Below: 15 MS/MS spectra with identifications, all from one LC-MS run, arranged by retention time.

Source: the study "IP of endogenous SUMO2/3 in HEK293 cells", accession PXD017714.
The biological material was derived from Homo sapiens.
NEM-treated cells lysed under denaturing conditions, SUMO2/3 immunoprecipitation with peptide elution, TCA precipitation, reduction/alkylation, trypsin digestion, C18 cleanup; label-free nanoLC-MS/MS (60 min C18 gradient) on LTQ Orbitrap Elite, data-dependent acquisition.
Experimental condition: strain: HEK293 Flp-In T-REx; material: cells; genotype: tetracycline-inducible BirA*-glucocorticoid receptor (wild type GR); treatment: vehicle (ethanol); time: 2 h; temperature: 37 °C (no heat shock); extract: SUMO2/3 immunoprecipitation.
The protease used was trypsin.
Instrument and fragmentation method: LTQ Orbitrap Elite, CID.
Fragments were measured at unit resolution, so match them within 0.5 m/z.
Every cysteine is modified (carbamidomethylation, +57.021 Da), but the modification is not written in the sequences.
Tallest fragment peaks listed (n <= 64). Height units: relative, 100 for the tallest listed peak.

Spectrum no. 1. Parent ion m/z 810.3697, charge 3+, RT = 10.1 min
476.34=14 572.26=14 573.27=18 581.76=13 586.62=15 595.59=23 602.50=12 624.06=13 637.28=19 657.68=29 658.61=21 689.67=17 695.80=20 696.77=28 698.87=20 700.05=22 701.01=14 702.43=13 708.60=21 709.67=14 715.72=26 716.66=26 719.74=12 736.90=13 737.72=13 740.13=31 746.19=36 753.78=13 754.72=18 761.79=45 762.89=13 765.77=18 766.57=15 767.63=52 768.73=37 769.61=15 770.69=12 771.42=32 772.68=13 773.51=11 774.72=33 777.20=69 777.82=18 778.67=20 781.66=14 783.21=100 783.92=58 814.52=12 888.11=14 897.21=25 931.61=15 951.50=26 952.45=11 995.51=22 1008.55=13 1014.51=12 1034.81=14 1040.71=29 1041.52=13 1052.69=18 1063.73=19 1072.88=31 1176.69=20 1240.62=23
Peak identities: y6 637.28 | y10 995.51 | y13 1240.62 | y14++ 689.67 | y15++ 740.13 | y22++ 1072.88 | y23+++ 767.63 | b8 814.52 | b9 951.50 | b9++ 476.34 | b10 1052.69 | b11++ 595.59 | b12++ 624.06 | b15++ 746.19 | b18++ 897.21 | b9 isotope 952.45
Rank 1: ERPSGSSLHTHGSTGTAEGGNM[+15.9949]SR
Chance of being right: 0.90
Calculated monoisotopic mass: 2428.0786 Da
Backbone bonds with an ion: 10 of 23
Taxon: Homo sapiens
Measured neutral mass: 2428.087 Da

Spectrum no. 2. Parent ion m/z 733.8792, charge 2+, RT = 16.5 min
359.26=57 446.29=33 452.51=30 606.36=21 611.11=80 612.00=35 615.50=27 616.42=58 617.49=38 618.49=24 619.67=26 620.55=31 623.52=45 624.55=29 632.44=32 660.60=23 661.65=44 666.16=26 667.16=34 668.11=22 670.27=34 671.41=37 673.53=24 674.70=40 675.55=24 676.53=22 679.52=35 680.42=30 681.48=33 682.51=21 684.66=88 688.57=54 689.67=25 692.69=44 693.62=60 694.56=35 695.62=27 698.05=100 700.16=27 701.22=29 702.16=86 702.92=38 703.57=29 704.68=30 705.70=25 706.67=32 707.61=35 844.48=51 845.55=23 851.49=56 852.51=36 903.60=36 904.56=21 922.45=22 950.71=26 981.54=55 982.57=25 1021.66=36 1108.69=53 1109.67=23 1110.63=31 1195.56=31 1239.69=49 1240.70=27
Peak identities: y3 359.26 | y4 446.29 | y6 616.42 | y8 844.48 | y9 981.54 | y10 1110.63 | y11 1239.69 | y11++ 620.55 | y12++ 684.66 | b5 623.52 | b7 851.49 | b8 950.71 | b9 1021.66 | b10 1108.69 | b5-NH3 606.36 | y8 isotope 845.55 | b7 isotope 852.51 | y9 isotope 982.57 | b10 isotope 1109.67 | y11 isotope 1240.70
Rank 1: VKEEHLDVASPDK
Chance of being right: 0.99
Calculated monoisotopic mass: 1465.7413 Da
Backbone bonds with an ion: 9 of 12
Taxon: Homo sapiens
Measured neutral mass: 1465.744 Da

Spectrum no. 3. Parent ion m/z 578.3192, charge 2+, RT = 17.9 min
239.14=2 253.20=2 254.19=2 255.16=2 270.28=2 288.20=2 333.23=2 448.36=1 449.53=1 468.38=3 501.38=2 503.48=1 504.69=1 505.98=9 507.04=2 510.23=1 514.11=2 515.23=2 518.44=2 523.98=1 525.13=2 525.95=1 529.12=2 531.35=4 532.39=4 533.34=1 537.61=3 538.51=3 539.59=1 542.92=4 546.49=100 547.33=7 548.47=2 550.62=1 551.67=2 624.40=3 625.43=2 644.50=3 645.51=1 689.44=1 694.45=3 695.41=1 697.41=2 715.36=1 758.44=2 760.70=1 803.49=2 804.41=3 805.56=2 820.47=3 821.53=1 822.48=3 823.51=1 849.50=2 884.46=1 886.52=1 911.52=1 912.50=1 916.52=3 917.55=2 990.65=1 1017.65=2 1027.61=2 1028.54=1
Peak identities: y6 758.44 | b5 624.40 | y2-H2O 254.19 | y5-NH3 644.50 | b2-NH3 253.20 | b5 isotope 625.43 | y5-NH3 isotope 645.51
Rank 1: IRQPEM[+15.9949]IPR
Chance of being right: 0.90
Calculated monoisotopic mass: 1154.6230 Da
Backbone bonds with an ion: 2 of 8
Taxon: Homo sapiens
Measured neutral mass: 1154.624 Da

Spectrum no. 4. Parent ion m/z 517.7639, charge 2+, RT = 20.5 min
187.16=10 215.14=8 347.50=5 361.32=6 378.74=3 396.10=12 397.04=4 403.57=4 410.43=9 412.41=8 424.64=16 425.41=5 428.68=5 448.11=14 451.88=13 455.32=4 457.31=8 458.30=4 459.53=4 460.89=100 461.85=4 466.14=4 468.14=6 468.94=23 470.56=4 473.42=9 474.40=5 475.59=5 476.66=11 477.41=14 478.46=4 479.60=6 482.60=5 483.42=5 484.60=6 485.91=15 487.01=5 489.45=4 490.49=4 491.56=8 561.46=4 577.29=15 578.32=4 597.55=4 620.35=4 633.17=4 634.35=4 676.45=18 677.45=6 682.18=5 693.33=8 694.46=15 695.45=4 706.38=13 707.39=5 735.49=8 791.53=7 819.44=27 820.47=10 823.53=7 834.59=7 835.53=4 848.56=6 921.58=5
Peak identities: y3 361.32 | y4 448.11 | y5 561.46 | y6 676.45 | y7 823.53 | y7++ 412.41 | y8++ 460.89 | y8-H2O++ 451.88 | y6 isotope 677.45
Rank 1: NPM[+15.9949]DLSTIK
Chance of being right: 0.99
Calculated monoisotopic mass: 1033.5114 Da
Backbone bonds with an ion: 6 of 8
Measured neutral mass: 1033.513 Da

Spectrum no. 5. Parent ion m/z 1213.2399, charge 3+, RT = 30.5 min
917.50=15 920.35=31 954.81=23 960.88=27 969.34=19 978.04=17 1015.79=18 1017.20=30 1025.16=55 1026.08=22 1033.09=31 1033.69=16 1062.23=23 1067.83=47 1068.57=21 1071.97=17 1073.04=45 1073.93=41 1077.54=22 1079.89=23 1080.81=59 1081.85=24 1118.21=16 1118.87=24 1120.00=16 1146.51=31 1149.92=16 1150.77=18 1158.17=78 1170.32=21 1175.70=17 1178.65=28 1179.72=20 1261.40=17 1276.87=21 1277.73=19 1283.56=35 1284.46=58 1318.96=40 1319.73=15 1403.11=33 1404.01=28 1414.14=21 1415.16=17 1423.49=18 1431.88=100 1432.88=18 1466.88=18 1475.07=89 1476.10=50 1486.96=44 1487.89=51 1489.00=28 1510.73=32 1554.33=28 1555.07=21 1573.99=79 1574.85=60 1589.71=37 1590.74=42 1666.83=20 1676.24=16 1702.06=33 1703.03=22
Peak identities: y10 1118.87 | y12 1276.87 | y14 1486.96 | y15 1573.99 | y16 1702.06 | y17++ 920.35 | y19++ 1025.16 | y24++ 1283.56 | y25++ 1318.96 | y27++ 1403.11 | y28+++ 954.81 | y29++ 1475.07 | y30++ 1510.73 | y34+++ 1146.51 | y35+++ 1175.70 | b17 1589.71 | b20++ 969.34 | b21++ 1033.09 | y10 isotope 1120.00 | y12 isotope 1277.73 | y15 isotope 1574.85 | b17 isotope 1590.74 | y16 isotope 1703.03
Rank 1: NSSDQSASGPAAGGHHQPLHQSPLSATTGFTTSTFR
Chance of being right: 0.90
Calculated monoisotopic mass: 3636.6942 Da
Backbone bonds with an ion: 15 of 35
Taxon: Homo sapiens
Measured neutral mass: 3636.698 Da

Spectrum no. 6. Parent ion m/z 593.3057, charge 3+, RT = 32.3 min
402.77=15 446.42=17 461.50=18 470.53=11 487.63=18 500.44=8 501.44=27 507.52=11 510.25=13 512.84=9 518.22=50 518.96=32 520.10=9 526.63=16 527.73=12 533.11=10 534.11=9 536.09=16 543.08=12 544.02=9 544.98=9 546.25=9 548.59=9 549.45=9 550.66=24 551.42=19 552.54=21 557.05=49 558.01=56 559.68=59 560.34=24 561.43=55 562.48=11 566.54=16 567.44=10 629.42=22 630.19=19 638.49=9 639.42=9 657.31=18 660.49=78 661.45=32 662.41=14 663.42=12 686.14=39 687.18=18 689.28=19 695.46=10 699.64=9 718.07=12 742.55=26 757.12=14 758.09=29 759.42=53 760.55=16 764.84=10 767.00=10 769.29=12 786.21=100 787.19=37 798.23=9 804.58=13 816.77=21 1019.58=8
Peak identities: y5 561.43 | y6 660.49 | y7 759.42 | b6 657.31 | b9 1019.58 | b9++ 510.25 | b10++ 559.68 | b14++ 767.00 | y4 or b8++ 446.42 | y5 isotope 562.48 | y6 isotope 661.45 | y7 isotope 760.55
Rank 1: QELNTAM[+15.9949]SQVVDTVVK
Chance of being right: 0.90
Calculated monoisotopic mass: 1776.8928 Da
Backbone bonds with an ion: 5 of 15
Taxon: Homo sapiens
Measured neutral mass: 1776.895 Da

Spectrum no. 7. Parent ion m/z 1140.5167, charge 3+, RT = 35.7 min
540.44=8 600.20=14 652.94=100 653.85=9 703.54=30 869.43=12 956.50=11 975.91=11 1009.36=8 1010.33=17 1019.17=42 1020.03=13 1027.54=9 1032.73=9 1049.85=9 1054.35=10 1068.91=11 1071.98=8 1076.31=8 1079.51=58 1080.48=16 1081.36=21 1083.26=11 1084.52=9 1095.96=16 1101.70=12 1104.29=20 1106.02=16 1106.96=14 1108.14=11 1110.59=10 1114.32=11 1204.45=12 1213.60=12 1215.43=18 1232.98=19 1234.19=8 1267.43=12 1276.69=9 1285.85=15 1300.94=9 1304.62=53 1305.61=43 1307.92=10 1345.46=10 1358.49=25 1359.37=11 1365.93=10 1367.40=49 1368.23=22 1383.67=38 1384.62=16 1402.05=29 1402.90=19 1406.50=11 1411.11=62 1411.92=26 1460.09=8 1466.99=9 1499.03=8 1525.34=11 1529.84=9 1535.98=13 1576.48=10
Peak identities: y6 869.43 | y8 1079.51 | y8++ 540.44 | y11 1304.62 | y11++ 652.94 | y12++ 703.54 | y20++ 975.91 | y21++ 1019.17 | y22++ 1068.91 | y23++ 1104.29 | y25++ 1204.45 | y26++ 1232.98 | y29++ 1367.40 | y30++ 1411.11 | y31++ 1460.09 | b6 600.20 | b10 956.50 | b12 1084.52 | b13 1213.60 | b15 1383.67 | y8 isotope 1080.48 | y11 isotope 1305.61 | b15 isotope 1384.62
Rank 1: NGEAEVSPTAGAEAVSGGGSGTGATPGAPLCCTLCR
Chance of being right: 0.90
Calculated monoisotopic mass: 3418.5188 Da
Backbone bonds with an ion: 14 of 35
Taxon: Homo sapiens
Measured neutral mass: 3418.528 Da

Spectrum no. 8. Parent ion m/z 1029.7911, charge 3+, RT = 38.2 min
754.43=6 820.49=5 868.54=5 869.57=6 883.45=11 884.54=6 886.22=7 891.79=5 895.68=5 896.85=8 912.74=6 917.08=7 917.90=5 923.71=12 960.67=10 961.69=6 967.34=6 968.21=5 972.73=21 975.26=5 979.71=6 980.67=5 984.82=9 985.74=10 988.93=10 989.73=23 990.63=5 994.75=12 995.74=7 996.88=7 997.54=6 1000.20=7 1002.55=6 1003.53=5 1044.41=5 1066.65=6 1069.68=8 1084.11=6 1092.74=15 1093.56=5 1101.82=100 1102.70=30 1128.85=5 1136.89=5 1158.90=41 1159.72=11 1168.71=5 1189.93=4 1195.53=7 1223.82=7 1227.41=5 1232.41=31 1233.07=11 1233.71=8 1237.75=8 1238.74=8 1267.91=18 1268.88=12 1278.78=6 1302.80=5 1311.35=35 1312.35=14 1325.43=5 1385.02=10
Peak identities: y8 883.45 | y10 1069.68 | y16++ 917.08 | y17++ 960.67 | y18++ 988.93 | y20++ 1101.82 | y21++ 1158.90 | y22++ 1232.41 | y23++ 1267.91 | y24++ 1311.35 | y25++ 1385.02 | y25+++ 923.71 | y26+++ 972.73 | b11 1168.71 | y20-H2O++ 1092.74 | b7-H2O 754.43 | y8 isotope 884.54
Rank 1: ATFFSAM[+15.9949]NPQGSEQDVEYSVVQHADGEK
Chance of being right: 0.90
Calculated monoisotopic mass: 3086.3564 Da
Backbone bonds with an ion: 12 of 27
Taxon: Homo sapiens
Measured neutral mass: 3086.351 Da

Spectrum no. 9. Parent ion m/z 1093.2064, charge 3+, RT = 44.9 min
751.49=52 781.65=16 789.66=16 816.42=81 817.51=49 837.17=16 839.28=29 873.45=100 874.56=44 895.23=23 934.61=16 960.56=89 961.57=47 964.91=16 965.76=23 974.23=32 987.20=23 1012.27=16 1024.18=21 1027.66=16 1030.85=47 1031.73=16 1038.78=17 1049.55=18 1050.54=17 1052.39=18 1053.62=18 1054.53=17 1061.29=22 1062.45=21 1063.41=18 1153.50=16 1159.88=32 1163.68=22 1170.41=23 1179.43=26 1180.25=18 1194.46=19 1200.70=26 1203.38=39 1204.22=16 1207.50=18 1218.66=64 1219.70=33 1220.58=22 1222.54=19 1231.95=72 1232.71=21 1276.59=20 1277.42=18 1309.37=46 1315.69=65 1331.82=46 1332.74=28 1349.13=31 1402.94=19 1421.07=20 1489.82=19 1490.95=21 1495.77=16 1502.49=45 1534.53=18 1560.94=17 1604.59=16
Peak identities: y8 816.42 | y9 873.45 | y10 960.56 | y12 1218.66 | y13 1331.82 | y30++ 1534.53 | b9 1049.55 | b11 1276.59 | b15 1560.94 | b19++ 974.23 | b20++ 1030.85 | b22++ 1159.88 | b23++ 1203.38 | b24++ 1231.95 | b30++ 1495.77 | y12-H2O 1200.70 | y18++ or b17++ 895.23 | b28++ or y14 1402.94 | y15 or b14 1489.82 | y8 isotope 817.51 | y9 isotope 874.56 | y10 isotope 961.57 | y12 isotope 1219.70 | b11 isotope 1277.42 | y13 isotope 1332.74
Rank 1: LPPPRPEDM[+15.9949]LNAAAALDSALEESGPGSTGELR
Chance of being right: 0.90
Calculated monoisotopic mass: 3276.5932 Da
Backbone bonds with an ion: 10 of 31
Taxon: Homo sapiens
Measured neutral mass: 3276.597 Da

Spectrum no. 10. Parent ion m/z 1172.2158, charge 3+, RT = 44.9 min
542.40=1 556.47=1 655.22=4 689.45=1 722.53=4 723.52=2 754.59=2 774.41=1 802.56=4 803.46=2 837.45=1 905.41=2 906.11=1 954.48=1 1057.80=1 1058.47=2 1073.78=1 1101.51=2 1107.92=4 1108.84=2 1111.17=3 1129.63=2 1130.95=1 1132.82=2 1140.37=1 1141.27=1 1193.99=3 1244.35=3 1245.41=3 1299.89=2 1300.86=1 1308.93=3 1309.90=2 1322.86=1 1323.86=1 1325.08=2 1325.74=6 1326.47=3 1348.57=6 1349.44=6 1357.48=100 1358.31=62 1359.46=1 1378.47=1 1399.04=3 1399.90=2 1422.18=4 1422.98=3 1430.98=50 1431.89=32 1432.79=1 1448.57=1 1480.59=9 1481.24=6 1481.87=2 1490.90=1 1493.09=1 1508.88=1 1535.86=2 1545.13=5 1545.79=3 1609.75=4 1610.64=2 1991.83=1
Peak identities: y6 722.53 | y19++ 1107.92 | y21++ 1193.99 | y22++ 1244.35 | y23++ 1308.93 | y24++ 1357.48 | y24+++ 905.41 | y25++ 1430.98 | y26++ 1480.59 | y27++ 1545.13 | y29+++ 1111.17 | b6 655.22 | b7 802.56 | y6 isotope 723.52 | b7 isotope 803.46
Rank 1: ALIEEVFPETGDVM[+15.9949]CNSVNAGWNQDPTHVIR
Chance of being right: 0.90
Calculated monoisotopic mass: 3513.6293 Da
Backbone bonds with an ion: 10 of 30
Taxon: Homo sapiens
Measured neutral mass: 3513.626 Da

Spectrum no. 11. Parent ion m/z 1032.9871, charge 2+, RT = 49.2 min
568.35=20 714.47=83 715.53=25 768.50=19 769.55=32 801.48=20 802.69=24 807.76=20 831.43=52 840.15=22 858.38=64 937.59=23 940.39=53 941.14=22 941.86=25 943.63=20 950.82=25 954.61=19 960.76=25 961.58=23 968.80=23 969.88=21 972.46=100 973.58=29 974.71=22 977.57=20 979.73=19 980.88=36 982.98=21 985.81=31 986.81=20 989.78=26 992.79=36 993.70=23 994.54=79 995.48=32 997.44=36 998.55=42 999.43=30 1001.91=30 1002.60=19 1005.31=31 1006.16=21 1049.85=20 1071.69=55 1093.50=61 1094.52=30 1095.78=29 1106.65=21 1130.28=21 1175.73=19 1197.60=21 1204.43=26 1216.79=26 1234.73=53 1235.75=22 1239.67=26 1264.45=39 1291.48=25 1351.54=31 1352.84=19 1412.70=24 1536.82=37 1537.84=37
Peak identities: y6 714.47 | y7 801.48 | y8 858.38 | y9 972.46 | y10 1071.69 | y11 1234.73 | b7 831.43 | b8 994.54 | b9 1093.50 | b11 1264.45 | b12 1351.54 | y9-H2O 954.61 | y17++ or b8-NH3 977.57 | y6 isotope 715.53 | y9 isotope 973.58 | b8 isotope 995.48 | b9 isotope 1094.52 | y11 isotope 1235.75
Rank 1: [-17.0265]-QM[+15.9949]GVTEWYVNGSPIDTLR
Chance of being right: 0.90
Calculated monoisotopic mass: 2063.9622 Da
Backbone bonds with an ion: 6 of 17
Taxon: Homo sapiens
Measured neutral mass: 2063.960 Da

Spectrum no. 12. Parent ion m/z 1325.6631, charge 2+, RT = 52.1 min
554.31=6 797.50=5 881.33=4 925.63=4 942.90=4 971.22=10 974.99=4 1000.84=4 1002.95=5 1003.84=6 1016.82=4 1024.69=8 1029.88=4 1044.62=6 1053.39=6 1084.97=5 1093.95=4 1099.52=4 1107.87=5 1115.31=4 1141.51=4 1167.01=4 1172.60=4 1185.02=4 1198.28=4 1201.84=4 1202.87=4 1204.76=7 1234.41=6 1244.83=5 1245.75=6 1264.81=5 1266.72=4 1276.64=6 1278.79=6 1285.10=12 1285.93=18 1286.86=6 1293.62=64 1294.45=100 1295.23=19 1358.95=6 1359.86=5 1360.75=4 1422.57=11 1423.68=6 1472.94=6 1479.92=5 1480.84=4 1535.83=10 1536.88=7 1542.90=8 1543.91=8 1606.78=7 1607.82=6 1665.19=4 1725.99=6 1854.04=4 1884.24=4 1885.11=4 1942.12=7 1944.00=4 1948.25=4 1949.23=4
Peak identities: y4 554.31 | y6 797.50 | y7 925.63 | y8 1024.69 | y11 1422.57 | y12 1535.83 | y13 1606.78 | y20++ 1198.28 | b10 1044.62 | b14 1479.92 | b16 1725.99 | b17 1854.04 | y11 isotope 1423.68 | b14 isotope 1480.84 | y12 isotope 1536.88 | y13 isotope 1607.82
Rank 1: AIANLYGPLMALNHM[+15.9949]VQQDYFPK
Chance of being right: 0.90
Calculated monoisotopic mass: 2649.3084 Da
Backbone bonds with an ion: 9 of 22
Taxon: Homo sapiens
Measured neutral mass: 2649.312 Da

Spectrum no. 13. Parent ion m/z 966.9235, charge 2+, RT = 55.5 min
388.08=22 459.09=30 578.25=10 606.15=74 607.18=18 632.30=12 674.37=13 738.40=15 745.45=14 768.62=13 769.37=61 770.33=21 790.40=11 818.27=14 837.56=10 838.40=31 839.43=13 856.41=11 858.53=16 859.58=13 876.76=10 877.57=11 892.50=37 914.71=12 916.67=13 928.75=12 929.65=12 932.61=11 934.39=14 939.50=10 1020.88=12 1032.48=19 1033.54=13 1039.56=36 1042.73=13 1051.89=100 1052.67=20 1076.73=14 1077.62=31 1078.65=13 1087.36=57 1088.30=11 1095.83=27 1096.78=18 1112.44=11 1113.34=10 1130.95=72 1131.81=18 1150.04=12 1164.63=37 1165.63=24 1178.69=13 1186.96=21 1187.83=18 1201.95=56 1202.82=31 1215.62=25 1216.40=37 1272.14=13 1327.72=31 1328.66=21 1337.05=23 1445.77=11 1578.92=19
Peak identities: y5 738.40 | y8 1077.62 | y9 1164.63 | y10 1327.72 | b3 388.08 | b4 459.09 | b5 606.15 | b6 769.37 | b7 856.41 | b7-H2O 838.40 | a5 578.25 | b5 isotope 607.18 | b6 isotope 770.33 | b7-H2O isotope 839.43 | y8 isotope 1078.65 | y9 isotope 1165.63 | y10 isotope 1328.66
Rank 1: [-17.0265]-QEM[+15.9949]AFYSLPEFEEWK
Chance of being right: 0.90
Calculated monoisotopic mass: 1931.8288 Da
Backbone bonds with an ion: 6 of 14
Taxon: Homo sapiens
Measured neutral mass: 1931.832 Da

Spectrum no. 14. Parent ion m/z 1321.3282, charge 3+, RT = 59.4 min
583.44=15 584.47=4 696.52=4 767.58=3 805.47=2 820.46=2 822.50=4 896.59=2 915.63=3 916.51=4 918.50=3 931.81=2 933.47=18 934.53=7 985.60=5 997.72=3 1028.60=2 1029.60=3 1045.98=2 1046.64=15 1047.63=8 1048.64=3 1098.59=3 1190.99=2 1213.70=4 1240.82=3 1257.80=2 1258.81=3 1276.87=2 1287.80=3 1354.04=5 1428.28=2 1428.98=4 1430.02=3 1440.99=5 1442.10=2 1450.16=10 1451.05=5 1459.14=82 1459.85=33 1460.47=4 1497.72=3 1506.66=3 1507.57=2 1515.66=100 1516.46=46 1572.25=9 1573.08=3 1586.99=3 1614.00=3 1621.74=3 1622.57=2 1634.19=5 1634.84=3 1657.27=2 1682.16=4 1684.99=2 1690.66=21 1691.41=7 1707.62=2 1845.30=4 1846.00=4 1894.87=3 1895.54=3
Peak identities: y5 583.44 | y6 696.52 | y7 767.58 | y8 896.59 | y9 997.72 | y11 1240.82 | y15 1586.99 | y27++ 1459.14 | y29++ 1572.25 | y32++ 1707.62 | b7 820.46 | b8 933.47 | b9 1046.64 | b11 1257.80 | b31++ 1690.66 | b9-H2O 1028.60 | y27-NH3++ or y27-H2O++ 1450.16 | y28++ or y14 1515.66 | y5 isotope 584.47 | b8 isotope 934.53 | b9 isotope 1047.63
Rank 1: LQCFGDVIIPNPLDTFGNVQM[+15.9949]ASSTDQTEALPLVVR
Chance of being right: 0.90
Calculated monoisotopic mass: 3960.9601 Da
Backbone bonds with an ion: 12 of 35
Taxon: Homo sapiens
Measured neutral mass: 3960.963 Da

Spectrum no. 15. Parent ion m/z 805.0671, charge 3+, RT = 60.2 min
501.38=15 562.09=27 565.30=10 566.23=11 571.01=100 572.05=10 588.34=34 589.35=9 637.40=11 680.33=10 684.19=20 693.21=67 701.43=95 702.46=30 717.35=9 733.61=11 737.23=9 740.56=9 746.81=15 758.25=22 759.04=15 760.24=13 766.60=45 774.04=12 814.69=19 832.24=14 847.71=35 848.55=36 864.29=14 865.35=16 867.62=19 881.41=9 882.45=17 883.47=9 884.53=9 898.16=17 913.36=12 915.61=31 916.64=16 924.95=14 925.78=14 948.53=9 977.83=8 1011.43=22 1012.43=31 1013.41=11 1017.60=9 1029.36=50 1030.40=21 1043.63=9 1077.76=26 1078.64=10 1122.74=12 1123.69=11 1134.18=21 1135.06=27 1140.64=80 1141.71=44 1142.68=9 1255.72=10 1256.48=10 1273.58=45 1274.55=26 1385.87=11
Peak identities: y4 501.38 | y5 588.34 | y6 701.43 | y7 814.69 | y8 915.61 | y10 1043.63 | y11 1140.64 | y11++ 571.01 | y13++ 693.21 | y14++ 766.60 | y15++ 832.24 | y16++ 867.62 | y17++ 924.95 | b5 565.30 | b6 680.33 | b8 882.45 | b9 1029.36 | b11 1273.58 | b11++ 637.40 | b17++ 913.36 | b20++ 1077.76 | b21++ 1134.18 | b8-H2O 864.29 | b8-NH3 865.35 | y5 isotope 589.35 | y6 isotope 702.46 | b8 isotope 883.47 | y8 isotope 916.64 | b9 isotope 1030.40 | y11 isotope 1141.71 | b11 isotope 1274.55
Rank 1: ANSYEDAMM[+15.9949]PFPGATIISQLLK
Chance of being right: 0.85
Competing matches: ANSYEDAM[+15.9949]MPFPGATIISQLLK (confidence 0.15)
The doubt is over which residue is modified.
Calculated monoisotopic mass: 2412.1705 Da
Backbone bonds with an ion: 14 of 21
Taxon: Homo sapiens
Measured neutral mass: 2412.179 Da